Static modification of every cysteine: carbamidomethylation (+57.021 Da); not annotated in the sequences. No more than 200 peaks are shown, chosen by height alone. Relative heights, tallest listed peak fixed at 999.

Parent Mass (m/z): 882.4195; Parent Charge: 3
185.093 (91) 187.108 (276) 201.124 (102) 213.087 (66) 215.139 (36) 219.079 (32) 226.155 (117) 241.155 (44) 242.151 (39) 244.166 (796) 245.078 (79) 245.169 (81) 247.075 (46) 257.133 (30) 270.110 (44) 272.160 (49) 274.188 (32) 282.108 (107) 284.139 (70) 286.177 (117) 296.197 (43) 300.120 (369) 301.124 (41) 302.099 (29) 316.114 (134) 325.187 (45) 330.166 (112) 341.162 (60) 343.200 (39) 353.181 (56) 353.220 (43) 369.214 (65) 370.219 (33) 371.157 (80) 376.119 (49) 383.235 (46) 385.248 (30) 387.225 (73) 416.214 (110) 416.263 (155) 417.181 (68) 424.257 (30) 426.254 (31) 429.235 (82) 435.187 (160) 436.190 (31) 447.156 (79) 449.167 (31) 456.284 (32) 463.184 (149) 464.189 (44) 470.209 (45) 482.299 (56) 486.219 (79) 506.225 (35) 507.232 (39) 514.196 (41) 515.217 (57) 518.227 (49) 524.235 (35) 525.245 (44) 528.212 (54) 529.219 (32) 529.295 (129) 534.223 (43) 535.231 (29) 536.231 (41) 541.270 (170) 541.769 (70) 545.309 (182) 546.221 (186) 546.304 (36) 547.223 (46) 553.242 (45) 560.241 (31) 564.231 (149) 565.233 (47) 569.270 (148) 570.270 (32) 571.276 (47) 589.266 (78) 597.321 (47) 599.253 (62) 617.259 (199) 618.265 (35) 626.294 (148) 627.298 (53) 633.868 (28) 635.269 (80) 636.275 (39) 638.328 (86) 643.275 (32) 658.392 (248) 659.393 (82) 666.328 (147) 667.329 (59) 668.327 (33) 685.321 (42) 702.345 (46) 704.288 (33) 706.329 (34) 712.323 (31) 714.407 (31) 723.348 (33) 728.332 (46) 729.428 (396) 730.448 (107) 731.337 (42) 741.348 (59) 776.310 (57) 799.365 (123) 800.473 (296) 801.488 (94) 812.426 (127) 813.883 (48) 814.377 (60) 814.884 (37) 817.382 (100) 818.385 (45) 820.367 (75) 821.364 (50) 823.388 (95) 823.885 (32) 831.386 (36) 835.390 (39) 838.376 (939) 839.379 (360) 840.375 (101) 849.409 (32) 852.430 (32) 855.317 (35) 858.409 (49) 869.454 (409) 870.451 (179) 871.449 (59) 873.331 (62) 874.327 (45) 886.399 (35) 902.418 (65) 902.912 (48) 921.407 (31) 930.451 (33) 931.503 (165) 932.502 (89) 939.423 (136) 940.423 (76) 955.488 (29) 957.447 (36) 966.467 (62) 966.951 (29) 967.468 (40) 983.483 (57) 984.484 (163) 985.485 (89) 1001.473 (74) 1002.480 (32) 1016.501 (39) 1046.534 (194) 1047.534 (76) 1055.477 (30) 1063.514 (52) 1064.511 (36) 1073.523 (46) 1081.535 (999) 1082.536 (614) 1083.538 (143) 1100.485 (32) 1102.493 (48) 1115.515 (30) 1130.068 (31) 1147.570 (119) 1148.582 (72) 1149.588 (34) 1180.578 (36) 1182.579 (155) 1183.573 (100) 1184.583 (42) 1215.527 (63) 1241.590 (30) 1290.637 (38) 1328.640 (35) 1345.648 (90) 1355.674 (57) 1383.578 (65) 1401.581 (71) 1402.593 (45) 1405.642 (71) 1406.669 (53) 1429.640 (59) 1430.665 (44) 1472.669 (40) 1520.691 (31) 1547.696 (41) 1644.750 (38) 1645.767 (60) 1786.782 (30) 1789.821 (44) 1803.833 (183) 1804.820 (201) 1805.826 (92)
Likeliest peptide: GLMDEAISLAPSDYTPDGPWLGDPK
Conf.: 99%
Modifications: none; Precursor mass error: -0.0 ppm; Bonds covered: 16 of 24; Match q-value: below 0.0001; Species: Gibberella zeae; Precursor neutral mass: 2644.237 Da
Annotated peaks:
| m/z | ion |
|---|---|
| 244.166 | y2 |
| 416.214 | y4 |
| 529.295 | y5 |
| 812.426 | y7 |
| 869.454 | y8 |
| 984.484 | y9 |
| 1081.535 | y10 |
| 541.270 | y10 2+ |
| 1182.579 | y11 |
| 1345.648 | y12 |
| 1547.696 | y14 |
| 1644.750 | y15 |
| 858.409 | y16 2+ |
| 417.181 | b4 |
| 546.221 | b5 |
| 617.259 | b6 |
| 817.382 | b8 |
| 930.451 | b9 |
| 226.155 | y2-H2O |
| 852.430 | y8-NH3 |
| 966.467 | y9-H2O |
| 1063.514 | y10-H2O |
| 813.883 | y15-H2O 2+ |
| 814.377 | y15-NH3 2+ |
| 849.409 | y16-H2O 2+ |
| 284.139 | b3-H2O |
| 528.212 | b5-H2O |
| 599.253 | b6-H2O |
| 712.323 | b7-H2O |
| 799.365 | b8-H2O |
| 983.483 | b10-H2O |
| 518.227 | a5 |
| 589.266 | a6 |
| 270.110 | internal PDG |
| 272.160 | internal AIS |
| 282.108 | internal PSD-H2O |
| 300.120 | internal PSD |
| 316.114 | internal DEA |
| 341.162 | internal GPW |
| 369.214 | internal SLAP |
| 371.157 | internal APSD |
| 376.119 | internal MDE |
| 385.248 | internal AISL |
| 447.156 | internal MDEA |
| 463.184 | internal PSDY |
| 553.242 | internal PDGPW |
| 564.231 | internal PSDYT |
| 569.270 | internal PWLGD |
| 666.328 | internal PDGPWL |
| 245.169 | y2 13C |
| 301.124 | internal PSD 13C |
| 370.219 | internal SLAP 13C |
| 464.189 | internal PSDY 13C |
| 529.219 | b5-H2O 13C |
| 541.769 | y10 2+ 13C |
| 547.223 | b5 13C |
| 565.233 | internal PSDYT 13C |
| 570.270 | internal PWLGD 13C |
| 618.265 | b6 13C |
| 667.329 | internal PDGPWL 13C |
| 668.327 | internal PDGPWL 13C2 |
| 814.884 | y15-NH3 2+ 13C |
| 818.385 | b8 13C |
| 870.451 | y8 13C |
| 871.449 | y8 13C2 |
| 967.468 | y9-H2O 13C |
| 985.485 | y9 13C |
| 1064.511 | y10-H2O 13C |
| 1082.536 | y10 13C |
| 1083.538 | y10 13C2 |
| 1183.573 | y11 13C |
| 1184.583 | y11 13C2 |
| 1645.767 | y15 13C |

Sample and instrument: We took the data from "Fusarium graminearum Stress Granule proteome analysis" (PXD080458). Taxonomy: Fusarium graminearum. Cleavage enzyme: trypsin. Run on Q Exactive.